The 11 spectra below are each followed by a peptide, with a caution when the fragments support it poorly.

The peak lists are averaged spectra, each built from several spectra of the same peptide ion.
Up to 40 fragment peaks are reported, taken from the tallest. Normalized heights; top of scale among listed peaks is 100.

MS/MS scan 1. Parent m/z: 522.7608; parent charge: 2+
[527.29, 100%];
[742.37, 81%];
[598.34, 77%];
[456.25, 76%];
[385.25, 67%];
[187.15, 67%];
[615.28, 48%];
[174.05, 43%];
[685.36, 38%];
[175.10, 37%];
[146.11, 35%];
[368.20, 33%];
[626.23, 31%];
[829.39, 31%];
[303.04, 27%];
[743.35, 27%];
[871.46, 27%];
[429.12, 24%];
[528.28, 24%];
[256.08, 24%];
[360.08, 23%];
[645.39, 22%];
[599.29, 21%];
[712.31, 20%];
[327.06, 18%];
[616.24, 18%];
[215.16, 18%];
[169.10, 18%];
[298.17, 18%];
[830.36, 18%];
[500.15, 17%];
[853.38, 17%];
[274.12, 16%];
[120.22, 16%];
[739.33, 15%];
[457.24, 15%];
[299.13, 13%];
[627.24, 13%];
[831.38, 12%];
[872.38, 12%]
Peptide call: [Acetyl]-MEGSAAAPLR
P(correct): 99%
Mods: acetylation on the N-terminus
Calculated mass: 1043.5070 Da
Peak identities:
146.11	a1+
174.05	b1+
175.10	y1+
303.04	b2+
360.08	b3+
368.20	y3-NH3+
385.25	y3+
429.12	b4-H2O+
456.25	y4+
457.24	y4+ iso1
500.15	b5-H2O+
527.29	y5+
528.28	y5+ iso1
598.34	y6+
599.29	y6+ iso1
685.36	y7+
739.33	b8-H2O+
742.37	y8+
743.35	y8+ iso1
871.46	y9+
872.38	y9+ iso1

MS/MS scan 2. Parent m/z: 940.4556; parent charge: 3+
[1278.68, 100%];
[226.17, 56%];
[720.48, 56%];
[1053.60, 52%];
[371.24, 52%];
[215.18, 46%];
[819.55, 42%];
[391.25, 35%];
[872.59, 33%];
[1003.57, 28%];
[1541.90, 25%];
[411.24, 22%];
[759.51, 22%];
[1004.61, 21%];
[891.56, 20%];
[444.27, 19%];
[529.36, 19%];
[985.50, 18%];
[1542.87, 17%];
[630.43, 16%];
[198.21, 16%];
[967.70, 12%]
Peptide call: LEQWLIENHSYQPQYAVSELN[Deamidated]EK
P(correct): 90%
Mods: deamidation on N21
Calculated mass: 2818.3450 Da
Peak identities:
215.18	a2+
371.24	b3+
391.25	y3+
529.36	a4+
720.48	y6+
819.55	y7+
1053.60	y9+
1278.68	y11+
1541.90	b12+
1542.87	b12+ iso1

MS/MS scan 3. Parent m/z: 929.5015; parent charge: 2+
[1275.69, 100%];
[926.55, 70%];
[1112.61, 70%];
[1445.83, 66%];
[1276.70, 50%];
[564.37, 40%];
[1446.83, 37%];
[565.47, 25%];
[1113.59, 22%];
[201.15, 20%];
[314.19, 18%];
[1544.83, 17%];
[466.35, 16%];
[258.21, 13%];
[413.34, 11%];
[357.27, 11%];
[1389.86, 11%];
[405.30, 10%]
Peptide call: LTVVGIYSVYQASTTQK
P(correct): 90%
Mods: none
Calculated mass: 1856.9884 Da
Peak identities:
258.21	y2-NH3+
314.19	b3+
413.34	b4+
564.37	y5+
926.55	y8+
1112.61	y10+
1113.59	y10+ iso1
1275.69	y11+
1276.70	y11+ iso1
1445.83	y13+
1446.83	y13+ iso1
1544.83	y14+

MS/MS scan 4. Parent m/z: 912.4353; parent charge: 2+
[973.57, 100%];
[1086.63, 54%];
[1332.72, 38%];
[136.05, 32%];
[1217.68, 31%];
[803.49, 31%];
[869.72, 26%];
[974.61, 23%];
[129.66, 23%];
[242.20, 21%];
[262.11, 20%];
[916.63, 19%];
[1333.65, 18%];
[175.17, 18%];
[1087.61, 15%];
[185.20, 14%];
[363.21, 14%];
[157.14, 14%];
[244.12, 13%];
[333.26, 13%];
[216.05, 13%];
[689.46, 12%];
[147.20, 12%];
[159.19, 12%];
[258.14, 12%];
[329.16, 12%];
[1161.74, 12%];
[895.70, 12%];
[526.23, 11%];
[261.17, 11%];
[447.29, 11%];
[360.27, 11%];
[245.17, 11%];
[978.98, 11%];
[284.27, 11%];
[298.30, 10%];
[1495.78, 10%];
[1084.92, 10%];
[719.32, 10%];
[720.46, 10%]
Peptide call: LAGSYN[Deamidated]MLGLNYYTSR
P(correct): 99%
Mods: deamidation on N6
Calculated mass: 1822.8560 Da
Peak identities:
136.05	immonium Y
157.14	y1-H2O+ or a2+
175.17	y1+
185.20	b2+
242.20	b3+
244.12	y2-H2O+
262.11	y2+
329.16	b4+
363.21	y3+
526.23	y4+
689.46	y5+
803.49	y6+
916.63	y7+
973.57	y8+
974.61	y8+ iso1
1086.63	y9+
1087.61	y9+ iso1
1217.68	y10+
1332.72	y11+
1333.65	y11+ iso1
1495.78	y12+

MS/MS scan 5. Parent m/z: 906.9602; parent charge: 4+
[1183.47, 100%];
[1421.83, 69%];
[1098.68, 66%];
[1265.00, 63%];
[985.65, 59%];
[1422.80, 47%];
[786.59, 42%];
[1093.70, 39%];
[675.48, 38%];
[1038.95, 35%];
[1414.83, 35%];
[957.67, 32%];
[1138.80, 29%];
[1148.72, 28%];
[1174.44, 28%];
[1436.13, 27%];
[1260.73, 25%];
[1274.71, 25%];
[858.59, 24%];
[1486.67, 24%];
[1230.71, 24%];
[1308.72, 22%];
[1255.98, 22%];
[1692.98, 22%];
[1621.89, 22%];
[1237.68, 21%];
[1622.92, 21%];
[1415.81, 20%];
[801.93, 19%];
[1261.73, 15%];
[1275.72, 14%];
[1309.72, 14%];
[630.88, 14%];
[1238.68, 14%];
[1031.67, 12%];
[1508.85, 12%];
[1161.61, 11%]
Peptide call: LGVGDVITGGDLYATVFENTLMQHHVALPPGSMGK
P(correct): 60%
Peak identities:
630.88	b13++
786.59	y8+
801.93	y15++
957.67	y27+++
1093.70	y11+
1138.80	y21-H2O++
1174.44	y22-H2O++
1183.47	y22++
1230.71	y12+
1255.98	y23-H2O++
1260.73	b13+
1261.73	b13+ iso1
1265.00	y23++
1414.83	b15-H2O+
1415.81	b15-H2O+ iso1
1436.13	y27++
1486.67	y28++

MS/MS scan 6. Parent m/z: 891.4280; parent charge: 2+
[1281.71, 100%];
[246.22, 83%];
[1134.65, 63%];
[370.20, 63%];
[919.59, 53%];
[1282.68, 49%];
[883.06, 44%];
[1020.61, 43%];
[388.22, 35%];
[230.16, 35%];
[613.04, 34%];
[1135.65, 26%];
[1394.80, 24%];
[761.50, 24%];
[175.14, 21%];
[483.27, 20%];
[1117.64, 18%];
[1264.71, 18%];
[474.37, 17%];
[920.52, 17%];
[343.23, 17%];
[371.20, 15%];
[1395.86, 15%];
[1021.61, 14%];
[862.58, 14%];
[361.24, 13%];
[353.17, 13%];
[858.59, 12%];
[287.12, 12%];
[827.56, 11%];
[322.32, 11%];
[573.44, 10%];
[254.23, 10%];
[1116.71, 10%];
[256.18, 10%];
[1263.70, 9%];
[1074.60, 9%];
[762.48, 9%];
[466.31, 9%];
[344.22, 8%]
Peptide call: NDGTIFNTGTGMVLDAR
P(correct): 99%
Mods: none
Calculated mass: 1780.8414 Da
Peak identities:
175.14	y1+
230.16	b2+
246.22	y2+
287.12	b3+
343.23	y3-H2O+
361.24	y3+
370.20	b4-H2O+
388.22	b4+
474.37	y4+
483.27	b5-H2O+
573.44	y5+
761.50	y7+
762.48	b7+
862.58	y8+
919.59	y9+
920.52	b9+
1020.61	y10+
1116.71	y11-H2O+
1117.64	y11-NH3+
1134.65	y11+
1135.65	y11+ iso1
1263.70	y12-H2O+
1264.71	y12-NH3+
1281.71	y12+
1282.68	y12+ iso1
1394.80	y13+
1395.86	y13+ iso1

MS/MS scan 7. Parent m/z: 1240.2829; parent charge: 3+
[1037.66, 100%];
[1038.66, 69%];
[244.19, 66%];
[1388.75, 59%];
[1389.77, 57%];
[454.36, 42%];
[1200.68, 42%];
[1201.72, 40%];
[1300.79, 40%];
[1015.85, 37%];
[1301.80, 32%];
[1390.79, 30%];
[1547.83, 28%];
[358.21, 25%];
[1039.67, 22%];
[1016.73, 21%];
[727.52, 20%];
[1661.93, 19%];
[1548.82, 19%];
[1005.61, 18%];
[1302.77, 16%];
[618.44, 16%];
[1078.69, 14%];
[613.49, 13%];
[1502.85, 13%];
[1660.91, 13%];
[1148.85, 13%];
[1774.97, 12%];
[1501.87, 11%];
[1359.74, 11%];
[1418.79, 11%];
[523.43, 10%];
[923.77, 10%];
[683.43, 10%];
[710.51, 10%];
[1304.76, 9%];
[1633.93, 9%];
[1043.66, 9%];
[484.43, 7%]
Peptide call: LEDLETFRPEEGMILANATSLGMYPNVDGTPIPK
P(correct): 90%
Mods: none
Calculated mass: 3717.8270 Da
Peak identities:
244.19	y2+
358.21	b3+
454.36	y4+
683.43	b6-H2O+
710.51	y7-NH3+
727.52	y7+
1015.85	b18++
1037.66	y10+
1038.66	y10+ iso1
1200.68	y11+
1300.79	y25-H2O++
1359.74	b11+
1388.75	y13+
1389.77	y13+ iso1
1501.87	y14+
1502.85	y14+ iso1
1547.83	b13+
1548.82	b13+ iso1
1660.91	b14+

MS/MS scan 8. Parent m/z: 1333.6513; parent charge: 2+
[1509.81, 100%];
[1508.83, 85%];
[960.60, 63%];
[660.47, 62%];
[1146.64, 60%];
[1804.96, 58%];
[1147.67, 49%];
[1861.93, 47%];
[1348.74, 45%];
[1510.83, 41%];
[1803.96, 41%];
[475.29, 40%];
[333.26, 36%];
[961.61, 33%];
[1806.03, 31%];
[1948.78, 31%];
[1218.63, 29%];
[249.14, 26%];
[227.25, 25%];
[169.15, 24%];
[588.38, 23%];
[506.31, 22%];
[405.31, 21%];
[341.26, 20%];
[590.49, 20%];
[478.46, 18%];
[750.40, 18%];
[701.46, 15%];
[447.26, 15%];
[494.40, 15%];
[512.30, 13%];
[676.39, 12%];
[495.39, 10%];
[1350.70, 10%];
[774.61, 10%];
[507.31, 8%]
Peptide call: LIDYITSGPVVC[Carbamidomethyl]MAWEGDGVVASAR
P(correct): 90%
Mods: carbamidomethylation on C12
Calculated mass: 2665.2880 Da
Peak identities:
227.25	b2+
333.26	y3+
590.49	a5+
701.46	b6-H2O+
774.61	y8+
960.60	y10+ or b9+
1146.64	y11+
1147.67	y11+ iso1
1348.74	y13+
1508.83	y14+
1509.81	y14+ iso1
1803.96	y17+

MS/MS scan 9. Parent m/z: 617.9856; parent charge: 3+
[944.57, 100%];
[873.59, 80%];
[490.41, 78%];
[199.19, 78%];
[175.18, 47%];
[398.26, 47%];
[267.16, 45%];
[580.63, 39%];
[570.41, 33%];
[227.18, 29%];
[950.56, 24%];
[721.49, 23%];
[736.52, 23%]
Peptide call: LMHEIHFAVDPNLTSK
P(correct): 60%
Peak identities:
227.18	b2-H2O+
490.41	b8++
580.63	y15+++
873.59	y8+
944.57	y9+

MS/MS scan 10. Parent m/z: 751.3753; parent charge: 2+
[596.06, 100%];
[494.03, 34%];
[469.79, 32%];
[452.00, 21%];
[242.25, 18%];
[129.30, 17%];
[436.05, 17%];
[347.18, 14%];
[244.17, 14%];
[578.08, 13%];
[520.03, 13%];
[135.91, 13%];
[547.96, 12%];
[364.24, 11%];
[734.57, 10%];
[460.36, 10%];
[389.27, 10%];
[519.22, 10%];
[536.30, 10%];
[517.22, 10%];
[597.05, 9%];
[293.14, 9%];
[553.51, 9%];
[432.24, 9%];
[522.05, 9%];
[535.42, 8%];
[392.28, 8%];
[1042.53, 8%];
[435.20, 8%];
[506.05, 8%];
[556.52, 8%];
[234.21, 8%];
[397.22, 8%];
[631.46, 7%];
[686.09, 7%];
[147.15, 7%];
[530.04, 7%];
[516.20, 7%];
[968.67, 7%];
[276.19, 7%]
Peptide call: LQFAHLEEHYSK
P(correct): 99%
Mods: none
Calculated mass: 1500.7361 Da
Peak identities:
129.30	y1-H2O+
135.91	immonium Y
147.15	y1+
234.21	y2+
242.25	b2+
389.27	b3+
397.22	y3+
432.24	a4+
460.36	b4+
516.20	y4-H2O+
517.22	y4-NH3+
522.05	y8++
553.51	b9++
686.09	y11-H2O++
968.67	b8+
1042.53	y8+

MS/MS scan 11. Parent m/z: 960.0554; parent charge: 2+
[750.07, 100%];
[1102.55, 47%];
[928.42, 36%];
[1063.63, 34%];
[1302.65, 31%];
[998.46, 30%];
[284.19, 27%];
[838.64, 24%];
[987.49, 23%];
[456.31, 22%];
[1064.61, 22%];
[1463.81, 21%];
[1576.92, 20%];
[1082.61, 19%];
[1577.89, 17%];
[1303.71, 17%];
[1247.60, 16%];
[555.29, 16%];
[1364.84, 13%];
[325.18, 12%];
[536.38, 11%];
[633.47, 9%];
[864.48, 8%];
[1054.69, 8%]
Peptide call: LAVIDHITSMPSVVIPVK
P(correct): 90%
Mods: none
Calculated mass: 1918.0962 Da
Peak identities:
284.19	b3+
325.18	y3-H2O+
456.31	y4+
555.29	y5+
633.47	b12++
838.64	y8+
1063.63	b10-H2O+
1064.61	b10-H2O+ iso1
1247.60	b12-H2O+
1364.84	b13+
1463.81	b14+
1576.92	b15+
1577.89	b15+ iso1

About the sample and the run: In terms of species, the sample is from Zea mays. The fragments were produced by HCD. Expect fragment mass errors of up to 0.5 m/z.